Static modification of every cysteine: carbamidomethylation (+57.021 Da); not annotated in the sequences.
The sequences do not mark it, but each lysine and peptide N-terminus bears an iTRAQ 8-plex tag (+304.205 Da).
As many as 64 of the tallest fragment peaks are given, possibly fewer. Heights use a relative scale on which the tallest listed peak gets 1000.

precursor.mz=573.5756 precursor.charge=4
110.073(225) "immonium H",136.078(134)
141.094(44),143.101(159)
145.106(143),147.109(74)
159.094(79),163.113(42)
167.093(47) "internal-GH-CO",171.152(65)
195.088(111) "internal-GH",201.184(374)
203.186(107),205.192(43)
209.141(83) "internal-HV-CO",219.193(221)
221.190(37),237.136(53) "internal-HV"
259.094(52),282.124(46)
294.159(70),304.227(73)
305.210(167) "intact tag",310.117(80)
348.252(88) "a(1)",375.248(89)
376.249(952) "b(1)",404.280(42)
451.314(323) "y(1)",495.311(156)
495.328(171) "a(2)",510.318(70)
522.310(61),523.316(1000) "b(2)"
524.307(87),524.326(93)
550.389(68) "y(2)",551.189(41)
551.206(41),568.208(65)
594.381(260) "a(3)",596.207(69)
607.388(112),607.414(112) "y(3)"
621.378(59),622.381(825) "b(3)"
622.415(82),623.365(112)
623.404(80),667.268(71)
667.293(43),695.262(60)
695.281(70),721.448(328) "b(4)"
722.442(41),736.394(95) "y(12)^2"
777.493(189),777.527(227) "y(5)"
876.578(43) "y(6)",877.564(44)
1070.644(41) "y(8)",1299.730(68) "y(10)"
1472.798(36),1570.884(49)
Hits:
1. AFVVVGDNN(deam)GHVGLGVK	moderate
2. AFVVVGDN(deam)NGHVGLGVK	very low
Localization is not certain.
Measured neutral mass: 2290.273 Da

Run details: Derived from Arachis hypogaea. Sample conditions: run type: fraction series; material: shell; extract: high-pH reversed-phase peptide fraction; itraq channels: mixed treatment conditions. Enzyme: trypsin. The data come from TripleTOF 5600.